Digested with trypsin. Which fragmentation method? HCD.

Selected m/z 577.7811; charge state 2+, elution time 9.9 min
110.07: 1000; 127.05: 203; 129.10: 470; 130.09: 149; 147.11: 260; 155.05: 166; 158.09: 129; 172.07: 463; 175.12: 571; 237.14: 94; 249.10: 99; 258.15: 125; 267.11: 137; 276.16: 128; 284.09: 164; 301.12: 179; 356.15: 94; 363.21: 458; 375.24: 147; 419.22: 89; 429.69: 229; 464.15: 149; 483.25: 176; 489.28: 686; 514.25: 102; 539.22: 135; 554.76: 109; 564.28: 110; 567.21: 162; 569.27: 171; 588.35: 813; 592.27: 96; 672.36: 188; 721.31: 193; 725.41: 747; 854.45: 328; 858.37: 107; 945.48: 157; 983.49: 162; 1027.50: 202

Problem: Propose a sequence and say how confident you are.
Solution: GNEEHVNSIR [99%]

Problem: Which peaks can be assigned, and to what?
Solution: [(110.07, "Imm-H"), (155.05, "b2-NH3"), (158.09, "y1-NH3"), (172.07, "b2"), (175.12, "y1"), (237.14, "internal-HV"), (249.10, "internal-EH-H2O"), (267.11, "internal-EH"), (284.09, "b3-NH3"), (301.12, "b3"), (363.21, "y6^2"), (375.24, "y3"), (483.25, "y8-H2O^2"), (489.28, "y4"), (539.22, "a5"), (567.21, "b5"), (569.27, "parent-NH3^2"), (588.35, "y5"), (725.41, "y6"), (854.45, "y7"), (983.49, "y8")]

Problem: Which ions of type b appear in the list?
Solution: b2, b3 and b5.

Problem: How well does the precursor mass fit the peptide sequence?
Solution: The m/z calculates to 577.7811, so the error is 0.0 ppm.